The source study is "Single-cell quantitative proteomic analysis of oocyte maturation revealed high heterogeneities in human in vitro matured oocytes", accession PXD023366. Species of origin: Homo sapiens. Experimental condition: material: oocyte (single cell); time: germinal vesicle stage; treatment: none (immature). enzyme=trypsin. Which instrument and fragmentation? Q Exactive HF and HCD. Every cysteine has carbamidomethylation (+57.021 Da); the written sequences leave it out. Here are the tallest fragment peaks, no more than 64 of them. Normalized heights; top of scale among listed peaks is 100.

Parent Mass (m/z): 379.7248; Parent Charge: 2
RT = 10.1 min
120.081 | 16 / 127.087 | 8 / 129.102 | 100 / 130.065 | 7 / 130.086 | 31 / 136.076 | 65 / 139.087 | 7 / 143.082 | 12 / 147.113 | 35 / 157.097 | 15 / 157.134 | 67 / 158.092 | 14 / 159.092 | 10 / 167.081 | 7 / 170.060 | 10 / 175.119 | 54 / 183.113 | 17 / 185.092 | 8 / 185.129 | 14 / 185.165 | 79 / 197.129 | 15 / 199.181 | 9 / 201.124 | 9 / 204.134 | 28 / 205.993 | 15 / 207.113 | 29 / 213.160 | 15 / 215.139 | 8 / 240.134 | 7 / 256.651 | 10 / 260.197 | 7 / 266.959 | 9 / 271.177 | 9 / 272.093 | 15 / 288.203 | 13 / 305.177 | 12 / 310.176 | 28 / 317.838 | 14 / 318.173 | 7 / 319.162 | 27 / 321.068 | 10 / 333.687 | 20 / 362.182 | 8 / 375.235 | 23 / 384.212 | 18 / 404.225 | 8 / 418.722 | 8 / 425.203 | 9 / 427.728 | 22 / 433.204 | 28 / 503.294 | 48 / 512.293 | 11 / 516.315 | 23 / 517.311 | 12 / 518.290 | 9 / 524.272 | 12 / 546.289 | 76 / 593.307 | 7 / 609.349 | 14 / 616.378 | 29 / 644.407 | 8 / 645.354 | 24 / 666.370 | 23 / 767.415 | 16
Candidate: LVINDGK, probability 99%
Formula: C33H59N9O11 | Calculated monoisotopic mass: 757.4334 Da | Precursor error: +2.2 ppm | Bond coverage: 6 of 6 | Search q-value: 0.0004 | Taxon: Homo sapiens | Residues whose order the peaks leave open: none
What each peak is: y1 at 147.113; y2 at 204.134; y3 at 319.162; y4 at 433.204; y5 at 546.289; y6 at 645.354; b2 at 213.160; y1-H2O at 129.102; y1-NH3 at 130.086; a2 at 185.165